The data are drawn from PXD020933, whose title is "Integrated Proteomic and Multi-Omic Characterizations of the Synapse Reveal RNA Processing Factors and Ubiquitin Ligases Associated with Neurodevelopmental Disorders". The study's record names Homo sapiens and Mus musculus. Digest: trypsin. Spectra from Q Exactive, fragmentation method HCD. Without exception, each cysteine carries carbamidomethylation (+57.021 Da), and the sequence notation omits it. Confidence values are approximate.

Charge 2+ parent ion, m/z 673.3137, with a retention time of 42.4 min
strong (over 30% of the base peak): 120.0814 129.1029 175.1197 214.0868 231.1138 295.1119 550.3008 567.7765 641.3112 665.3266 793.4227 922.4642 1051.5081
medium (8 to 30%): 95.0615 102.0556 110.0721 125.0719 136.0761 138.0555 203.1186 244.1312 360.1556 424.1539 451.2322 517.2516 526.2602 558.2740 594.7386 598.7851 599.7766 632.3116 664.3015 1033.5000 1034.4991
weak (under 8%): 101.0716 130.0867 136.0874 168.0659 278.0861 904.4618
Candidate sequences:
#1 FM[+15.9949]Q[+0.9840]EKDVFER - 99%
Modifications: oxidation on M2 and deamidation on Q3
Calculated monoisotopic mass: 1344.6020 Da
Precursor error: +8.1 ppm
Backbone bonds with an ion: 8 of 9
Residues the ladder does not order: F8-E9
Interpreted peaks:
y_1+	175.1197
y_3+	451.2322
y_4+	550.3008
y_5+	665.3266
y_6+	793.4227
y_7+	922.4642
y_8+	1051.5081
y_8++	526.2602
y_9++	599.7766
b_2+	295.1119
b_3+	424.1539
y_7-H2O+	904.4618
y_8-H2O+	1033.5000
y_8-H2O++	517.2516
y_9-CH4SO++	567.7765
b_2-CH4SO+	231.1138
b_3-CH4SO+	360.1556
p-CH4SO++	641.3112
p-H2O++	664.3015
int KD	244.1312
immonium E	102.0556
immonium F	120.0814
y_8-H2O+ 13C	1034.4991